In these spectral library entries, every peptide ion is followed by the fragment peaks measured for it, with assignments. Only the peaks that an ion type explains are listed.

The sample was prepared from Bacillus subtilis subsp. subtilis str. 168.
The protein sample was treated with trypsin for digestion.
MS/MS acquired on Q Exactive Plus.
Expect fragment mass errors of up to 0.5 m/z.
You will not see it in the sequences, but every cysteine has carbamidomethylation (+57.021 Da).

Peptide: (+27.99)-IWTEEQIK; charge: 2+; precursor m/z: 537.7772
159.1:0.14 W immonium
310.2:0.29 b2-H2O+
328.2:0.16 b2+
388.4:0.17 y3+
429.3:0.23 b3+
467.4:0.41 y7++
646.4:0.68 y5+
659.3:0.11 a5+
687.3:0.16 b5+
747.6:0.92 y6+
928.4:1.00 b7+
Chance of being right: 0.85